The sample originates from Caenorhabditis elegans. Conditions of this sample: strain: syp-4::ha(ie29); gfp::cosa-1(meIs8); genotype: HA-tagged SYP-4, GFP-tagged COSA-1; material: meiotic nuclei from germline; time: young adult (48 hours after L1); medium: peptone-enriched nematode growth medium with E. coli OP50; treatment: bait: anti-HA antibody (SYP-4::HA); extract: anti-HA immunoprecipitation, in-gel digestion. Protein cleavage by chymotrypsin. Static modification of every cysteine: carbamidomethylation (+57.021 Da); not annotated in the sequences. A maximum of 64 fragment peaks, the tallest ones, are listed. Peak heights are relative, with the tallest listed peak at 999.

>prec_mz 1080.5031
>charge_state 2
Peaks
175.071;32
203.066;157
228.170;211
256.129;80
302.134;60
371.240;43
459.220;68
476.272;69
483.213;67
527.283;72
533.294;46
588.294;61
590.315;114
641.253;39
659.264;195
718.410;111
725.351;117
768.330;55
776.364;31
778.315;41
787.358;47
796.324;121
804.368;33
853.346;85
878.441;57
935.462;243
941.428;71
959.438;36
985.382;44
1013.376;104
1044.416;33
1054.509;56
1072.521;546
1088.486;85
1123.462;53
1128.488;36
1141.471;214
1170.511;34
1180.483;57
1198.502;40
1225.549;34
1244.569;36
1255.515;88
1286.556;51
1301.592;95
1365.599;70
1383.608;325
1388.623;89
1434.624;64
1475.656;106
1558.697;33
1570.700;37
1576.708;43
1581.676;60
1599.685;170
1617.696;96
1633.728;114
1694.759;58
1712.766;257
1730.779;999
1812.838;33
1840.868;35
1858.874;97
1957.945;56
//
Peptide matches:
1) SDVKPGTSSGGDHGCKGGKSEL | 99%
Modified residues: only the fixed ones | Formula: C86H142N28O35S | Calculated mass: 2158.9913 Da | Mass error: +0.2 ppm | Matched intensity: 62% | Bonds covered: 17 of 21 | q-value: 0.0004 | Protein: Probable elongation factor 1-beta/1-delta 2 (eef-1B.2, Q9U2H9) | Protein positions: 35-56 | Protein's organism: Caenorhabditis elegans | Precursor neutral mass: 2158.992 Da | Stretches of unproven order: S1-D2, G11-D12, S20-L22
Annotation:
y18	1730.779
y10	1072.521
y18-H2O	1712.766
y9	935.462
int(VK)	228.170
b2	203.066
y6	590.315
y17	1633.728
y7	718.410
y15	1475.656
y19	1858.874
y13	1301.592
y14	1388.623
b12	1088.486
int(PGT)	256.129
b5	527.283
b20-H2O²⁺	941.428
y4	476.272
int(HGCK)	483.213
b3	302.134
y8	878.441
y20	1957.945
y10-H2O	1054.509
y5	533.294
y16	1576.708
int(KGGK)	371.240
b16	1570.700
y12	1244.569
y19-H2O	1840.868
b13	1225.549
y16-H2O	1558.697
b19	1812.838
a2	175.071